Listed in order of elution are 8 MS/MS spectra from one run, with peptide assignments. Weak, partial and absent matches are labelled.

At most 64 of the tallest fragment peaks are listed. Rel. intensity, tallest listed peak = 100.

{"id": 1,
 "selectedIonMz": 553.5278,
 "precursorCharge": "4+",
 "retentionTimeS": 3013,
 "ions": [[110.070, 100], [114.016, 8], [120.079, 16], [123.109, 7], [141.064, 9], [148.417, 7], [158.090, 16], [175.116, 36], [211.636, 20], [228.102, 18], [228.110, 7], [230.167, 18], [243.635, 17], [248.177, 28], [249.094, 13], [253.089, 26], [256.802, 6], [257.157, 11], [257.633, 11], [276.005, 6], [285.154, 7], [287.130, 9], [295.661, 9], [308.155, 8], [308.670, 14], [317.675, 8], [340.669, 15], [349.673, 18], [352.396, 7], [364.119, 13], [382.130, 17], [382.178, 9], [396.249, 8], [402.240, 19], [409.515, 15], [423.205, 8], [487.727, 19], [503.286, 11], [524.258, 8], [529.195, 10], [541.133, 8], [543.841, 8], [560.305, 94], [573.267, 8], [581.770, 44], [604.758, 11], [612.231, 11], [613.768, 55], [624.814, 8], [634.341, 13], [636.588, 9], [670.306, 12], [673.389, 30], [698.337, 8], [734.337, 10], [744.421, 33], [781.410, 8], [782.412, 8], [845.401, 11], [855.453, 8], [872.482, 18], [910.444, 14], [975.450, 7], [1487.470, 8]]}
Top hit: [TMT6plex]-M[Oxidation]HTT[Dehydrated]FEHDIQALGTQVR
P(correct): 80%
Other possibilities: [TMT6plex]-M[Oxidation]HT[Dehydrated]TFEHDIQALGTQVR (10%)
Annotated peaks (top candidate): H immonium 110.070 | F immonium 120.079 | y1-NH3 158.090 | y1 175.116 | cleaved tag 230.167 | y4-NH3^2 243.635 | internal HD 253.089 | y2-NH3 257.157 | b2^2 257.633 | internal GTQ 287.130 | b3^2 308.155 | b4-H2O^2 340.669 | b4^2 349.673 | internal EHD-H2O 364.119 | internal EHD 382.130 | y3 402.240 | b8^3 409.515 | b5^2 423.205 | b6^2 487.727 | y4 503.286 | internal FEHD 529.195 | y5 560.305 | b8-H2O^2 604.758 | b8^2 613.768 | b4-CH4SO 634.341 | b9^2 670.306 | y6 673.389 | b4 698.337 | b10^2 734.337 | y7 744.421 | b5-CH4SO 781.410 | b5 845.401 | y8-NH3 855.453 | y8 872.482 | b6-CH4SO 910.444

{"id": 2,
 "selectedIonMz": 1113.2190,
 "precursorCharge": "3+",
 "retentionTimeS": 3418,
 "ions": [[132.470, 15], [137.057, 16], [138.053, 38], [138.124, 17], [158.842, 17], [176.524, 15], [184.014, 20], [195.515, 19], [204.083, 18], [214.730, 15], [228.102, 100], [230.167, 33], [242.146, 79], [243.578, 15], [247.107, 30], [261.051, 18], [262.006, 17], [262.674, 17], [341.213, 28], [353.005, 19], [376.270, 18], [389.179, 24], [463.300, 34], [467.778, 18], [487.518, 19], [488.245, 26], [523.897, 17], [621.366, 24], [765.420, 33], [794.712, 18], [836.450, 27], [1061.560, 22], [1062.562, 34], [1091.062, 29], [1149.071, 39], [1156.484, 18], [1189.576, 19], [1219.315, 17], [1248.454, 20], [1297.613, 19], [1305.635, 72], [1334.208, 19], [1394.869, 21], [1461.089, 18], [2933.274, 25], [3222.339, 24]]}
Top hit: LQVM[Oxidation]IQPSEDIVRPENGPEQPQAGSSASK[TMT6plex]
P(correct): 90%
Other possibilities: none
Annotated peaks: cleaved tag 230.167 | b2 242.146 | b3 341.213 | y1 376.270 | internal M[Oxidation]IQ 389.179 | y2 463.300 | b4 488.245 | y4 621.366 | y6 765.420 | y7 836.450 | y9 1061.560 | y19^2 1091.062

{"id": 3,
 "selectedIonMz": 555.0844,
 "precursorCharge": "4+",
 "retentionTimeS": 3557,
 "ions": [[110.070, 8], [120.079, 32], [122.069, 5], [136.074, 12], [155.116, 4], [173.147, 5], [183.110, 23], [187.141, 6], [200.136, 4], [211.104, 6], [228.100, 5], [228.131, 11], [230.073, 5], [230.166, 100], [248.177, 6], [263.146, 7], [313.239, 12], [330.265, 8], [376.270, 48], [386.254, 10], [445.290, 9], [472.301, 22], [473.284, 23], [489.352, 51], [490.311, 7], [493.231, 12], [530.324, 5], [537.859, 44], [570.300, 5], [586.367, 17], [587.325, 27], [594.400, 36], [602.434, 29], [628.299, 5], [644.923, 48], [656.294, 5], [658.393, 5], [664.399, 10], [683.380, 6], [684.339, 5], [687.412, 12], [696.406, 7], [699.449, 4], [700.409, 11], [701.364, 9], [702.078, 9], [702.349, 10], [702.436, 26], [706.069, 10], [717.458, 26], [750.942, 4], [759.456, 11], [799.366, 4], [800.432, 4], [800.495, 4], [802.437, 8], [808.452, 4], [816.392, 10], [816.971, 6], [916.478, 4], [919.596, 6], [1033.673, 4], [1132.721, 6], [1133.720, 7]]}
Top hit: LNK[TMT6plex]DNDTLK[TMT6plex]DLLK[TMT6plex]
P(correct): 99%
Other possibilities: none
Annotated peaks: a2 200.136 | b2-NH3 211.104 | b2 228.131 | internal DN 230.073 | cleaved tag 230.166 | y1 376.270 | internal K[TMT6plex]D-CO 445.290 | internal NK[TMT6plex] 472.301 | internal K[TMT6plex]D 473.284 | y2 489.352 | y5^2 537.859 | internal LK[TMT6plex]D 586.367 | internal NK[TMT6plex]D 587.325 | y6^2 594.400 | y3 602.434 | y7^2 644.923 | b4-NH3 683.380 | internal DTLK[TMT6plex] 687.412 | y4-H2O 699.449 | b4 700.409 | internal NK[TMT6plex]DN 701.364 | y12^3 702.078 | internal K[TMT6plex]DND 702.349 | y8^2 702.436 | y4 717.458 | y9^2 759.456 | y10^2 816.971

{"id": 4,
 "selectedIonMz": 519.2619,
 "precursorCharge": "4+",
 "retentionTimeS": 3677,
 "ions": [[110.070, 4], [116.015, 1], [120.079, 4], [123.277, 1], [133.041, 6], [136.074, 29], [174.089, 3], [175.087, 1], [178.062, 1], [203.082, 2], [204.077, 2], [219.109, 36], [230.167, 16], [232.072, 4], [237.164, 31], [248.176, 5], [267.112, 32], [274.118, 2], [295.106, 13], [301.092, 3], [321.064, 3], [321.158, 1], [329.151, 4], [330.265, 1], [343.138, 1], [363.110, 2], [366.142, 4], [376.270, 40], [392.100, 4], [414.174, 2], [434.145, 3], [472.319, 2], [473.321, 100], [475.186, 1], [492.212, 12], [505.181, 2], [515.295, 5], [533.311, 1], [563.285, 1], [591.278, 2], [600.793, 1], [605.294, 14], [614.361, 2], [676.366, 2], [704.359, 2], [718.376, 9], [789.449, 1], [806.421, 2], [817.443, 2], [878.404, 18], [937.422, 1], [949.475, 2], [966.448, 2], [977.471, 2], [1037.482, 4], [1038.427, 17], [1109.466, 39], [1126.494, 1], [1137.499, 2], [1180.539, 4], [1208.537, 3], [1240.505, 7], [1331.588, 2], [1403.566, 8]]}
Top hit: YMAC[Carbamidomethyl]C[Carbamidomethyl]LLYRGDVVPK[TMT6plex]
P(correct): 50%
Other possibilities: none of these (50%)
Annotated peaks: C(cam) immonium 133.041 | Y immonium 136.074 | internal MA-CO 175.087 | internal MA 203.082 | internal AC[Carbamidomethyl]-CO 204.077 | cleaved tag 230.167 | internal AC[Carbamidomethyl] 232.072 | y2^2 237.164 | a2 267.112 | internal C[Carbamidomethyl]L 274.118 | b2 295.106 | internal C[Carbamidomethyl]C[Carbamidomethyl] 321.064 | internal RGD 329.151 | internal MAC[Carbamidomethyl] 363.110 | b3 366.142 | y1 376.270 | internal AC[Carbamidomethyl]C[Carbamidomethyl] 392.100 | internal C[Carbamidomethyl]C[Carbamidomethyl]L 434.145 | y2 473.321 | internal YRGD 492.212 | internal AC[Carbamidomethyl]C[Carbamidomethyl]L 505.181 | b11 1403.566

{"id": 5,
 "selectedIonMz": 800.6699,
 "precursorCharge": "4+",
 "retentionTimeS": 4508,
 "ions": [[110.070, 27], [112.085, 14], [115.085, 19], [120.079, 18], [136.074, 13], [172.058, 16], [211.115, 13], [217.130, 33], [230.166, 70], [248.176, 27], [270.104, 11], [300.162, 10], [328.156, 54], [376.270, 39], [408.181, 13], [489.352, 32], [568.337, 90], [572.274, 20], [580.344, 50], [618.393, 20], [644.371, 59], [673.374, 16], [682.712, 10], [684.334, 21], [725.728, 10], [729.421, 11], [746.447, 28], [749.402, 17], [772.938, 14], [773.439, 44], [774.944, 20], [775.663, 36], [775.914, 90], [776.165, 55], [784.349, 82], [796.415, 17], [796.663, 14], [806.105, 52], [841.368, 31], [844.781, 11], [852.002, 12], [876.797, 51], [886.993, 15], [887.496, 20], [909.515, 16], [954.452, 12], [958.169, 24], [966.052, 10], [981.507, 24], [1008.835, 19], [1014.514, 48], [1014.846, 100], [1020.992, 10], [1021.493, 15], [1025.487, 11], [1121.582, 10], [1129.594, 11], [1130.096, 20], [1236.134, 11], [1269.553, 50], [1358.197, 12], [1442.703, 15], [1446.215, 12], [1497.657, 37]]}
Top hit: unknown

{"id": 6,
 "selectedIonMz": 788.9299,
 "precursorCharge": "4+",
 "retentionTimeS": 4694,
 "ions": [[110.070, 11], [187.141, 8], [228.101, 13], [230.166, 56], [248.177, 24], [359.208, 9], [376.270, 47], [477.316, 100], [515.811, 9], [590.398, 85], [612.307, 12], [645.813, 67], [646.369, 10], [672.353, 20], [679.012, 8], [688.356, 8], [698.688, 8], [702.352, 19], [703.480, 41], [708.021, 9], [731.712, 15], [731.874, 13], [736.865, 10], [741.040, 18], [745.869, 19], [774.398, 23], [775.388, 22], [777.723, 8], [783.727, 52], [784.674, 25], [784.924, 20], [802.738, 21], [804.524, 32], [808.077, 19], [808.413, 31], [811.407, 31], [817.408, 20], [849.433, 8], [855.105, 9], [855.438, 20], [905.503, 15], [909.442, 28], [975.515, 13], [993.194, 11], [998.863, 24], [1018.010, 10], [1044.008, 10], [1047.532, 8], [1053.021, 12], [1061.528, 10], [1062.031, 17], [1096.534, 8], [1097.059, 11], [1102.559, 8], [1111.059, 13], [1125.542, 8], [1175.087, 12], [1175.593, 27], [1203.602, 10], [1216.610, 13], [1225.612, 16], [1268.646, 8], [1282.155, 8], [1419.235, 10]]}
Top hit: [TMT6plex]-ENSLK[TMT6plex]T[Dehydrated]DDYGRDLSSVQTLLTK[TMT6plex]
P(correct): 40%
Other possibilities: [TMT6plex]-ENSLK[TMT6plex]TD[Dehydrated]DYGRDLSSVQTLLTK[TMT6plex] (25%); [TMT6plex]-ENSLK[TMT6plex]TDD[Dehydrated]YGRDLSSVQTLLTK[TMT6plex] (25%); none of these (10%)
Annotated peaks (top candidate): cleaved tag 230.166 | b1 359.208 | y1 376.270 | y2 477.316 | b5^2 515.811 | y3 590.398 | b12^3 612.307 | b8^2 672.353 | b14^3 679.012 | y4 703.480 | b15^3 708.021 | b16^3 741.040 | b17^3 783.727 | parent-NH3^4 784.674 | parent-NH3^4 isotope 784.924 | y5 804.524 | b18^3 817.408 | b19^3 855.105 | b19^3 isotope 855.438 | y14^2 905.503 | b12-NH3^2 909.442 | b14^2 1018.010 | b15-NH3^2 1053.021 | b15^2 1061.528 | b15^2 isotope 1062.031 | b16^2 1111.059 | b17^2 1175.087 | b17^2 isotope 1175.593 | b18-H2O^2 1216.610 | b18^2 1225.612 | b19^2 1282.155

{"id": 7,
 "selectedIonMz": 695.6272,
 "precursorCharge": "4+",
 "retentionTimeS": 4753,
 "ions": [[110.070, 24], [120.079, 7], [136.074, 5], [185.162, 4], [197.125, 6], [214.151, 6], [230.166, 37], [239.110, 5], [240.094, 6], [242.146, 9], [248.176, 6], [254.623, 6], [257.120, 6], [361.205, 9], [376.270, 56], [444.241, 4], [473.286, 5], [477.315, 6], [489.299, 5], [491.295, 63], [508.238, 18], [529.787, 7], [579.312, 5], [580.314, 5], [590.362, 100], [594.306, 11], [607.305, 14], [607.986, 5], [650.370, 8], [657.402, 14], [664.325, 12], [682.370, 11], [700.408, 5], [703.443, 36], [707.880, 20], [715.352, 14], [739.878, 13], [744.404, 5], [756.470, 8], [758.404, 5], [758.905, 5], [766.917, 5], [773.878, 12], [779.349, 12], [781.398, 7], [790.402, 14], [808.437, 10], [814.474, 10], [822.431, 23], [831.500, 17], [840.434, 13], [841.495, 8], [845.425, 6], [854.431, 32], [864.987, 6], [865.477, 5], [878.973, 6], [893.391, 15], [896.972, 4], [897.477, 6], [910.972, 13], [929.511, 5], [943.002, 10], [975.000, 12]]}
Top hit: [TMT6plex]-MM[Oxidation]VGN[Deamidated]NLK[TMT6plex]DTQLQQIVDK[TMT6plex]
P(correct): 80%
Other possibilities: [TMT6plex]-MM[Oxidation]VGNN[Deamidated]LK[TMT6plex]DTQLQQIVDK[TMT6plex] (10%); [TMT6plex]-M[Oxidation]MVGN[Deamidated]NLK[TMT6plex]DTQLQQIVDK[TMT6plex] (5%)
Annotated peaks (top candidate): internal QL-CO 214.151 | cleaved tag 230.166 | internal QL 242.146 | internal QQ 257.120 | b1 361.205 | y1 376.270 | b2-CH4SO 444.241 | y2-H2O 473.286 | y2 491.295 | b2 508.238 | a3 579.312 | y3 590.362 | b3 607.305 | b4 664.325 | b8^2 682.370 | internal N[Deamidated]NLK[TMT6plex] 700.408 | y4 703.443 | b5-CH4SO 715.352 | b9^2 739.878 | b5 779.349 | b10-H2O^2 781.398 | b10^2 790.402 | y5-NH3 814.474 | y5 831.500 | b11-H2O^2 845.425 | b11^2 854.431 | b6 893.391 | b12^2 910.972 | b13^2 975.000

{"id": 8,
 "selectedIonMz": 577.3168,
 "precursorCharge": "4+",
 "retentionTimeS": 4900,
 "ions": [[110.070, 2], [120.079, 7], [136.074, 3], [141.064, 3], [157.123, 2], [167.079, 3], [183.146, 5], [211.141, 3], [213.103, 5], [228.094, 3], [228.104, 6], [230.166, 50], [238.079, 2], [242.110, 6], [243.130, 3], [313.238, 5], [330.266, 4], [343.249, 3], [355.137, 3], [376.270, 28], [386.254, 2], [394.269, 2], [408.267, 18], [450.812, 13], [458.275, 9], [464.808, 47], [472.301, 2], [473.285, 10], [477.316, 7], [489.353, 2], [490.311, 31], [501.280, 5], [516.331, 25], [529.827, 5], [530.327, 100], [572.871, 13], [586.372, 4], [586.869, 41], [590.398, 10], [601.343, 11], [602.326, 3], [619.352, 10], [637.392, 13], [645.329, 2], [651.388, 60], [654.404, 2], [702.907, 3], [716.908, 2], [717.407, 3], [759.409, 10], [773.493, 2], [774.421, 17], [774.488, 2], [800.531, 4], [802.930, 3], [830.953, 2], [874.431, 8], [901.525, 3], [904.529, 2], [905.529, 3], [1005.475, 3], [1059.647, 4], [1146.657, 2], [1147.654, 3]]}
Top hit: [TMT6plex]-IDK[TMT6plex]LMIEMDGT[Dehydrated]ENK[TMT6plex]
P(correct): 90%
Other possibilities: none
Annotated peaks: internal GT[Dehydrated] 141.064 | cleaved tag 230.166 | internal IE 243.130 | b1 343.249 | y1 376.270 | b3^2 408.267 | b2 458.275 | b4^2 464.808 | y2-H2O 472.301 | y2-NH3 473.285 | y2 490.311 | b5^2 530.327 | b6^2 586.869 | y3-H2O 601.343 | y3-NH3 602.326 | y3 619.352 | b7^2 651.388 | b8^2 716.908 | internal DK[TMT6plex]LM 717.407 | y5 759.409 | b9^2 774.421 | b10^2 802.930 | y6 874.431 | y7 1005.475 | b5 1059.647

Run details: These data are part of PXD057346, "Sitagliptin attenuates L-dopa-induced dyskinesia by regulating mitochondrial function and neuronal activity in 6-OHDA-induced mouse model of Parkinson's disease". Species: Mus musculus. Striatal proteins digested on S-Trap with trypsin/LysC, TMT 11-plex labelled, pooled, high-pH reversed-phase fractionated into 24 fractions; nanoLC on C18 with Orbitrap Exploris 240 plus FAIMS Pro (CV -45/-60), HCD MS/MS. Conditions of this sample: run type: fraction series; material: striatum; mixed conditions: vehicle + L-dopa and sitagliptin + L-dopa; fraction: fraction 07. The protease used was trypsin. Spectra were acquired by HCD fragmentation; the instrument was Orbitrap Exploris 240.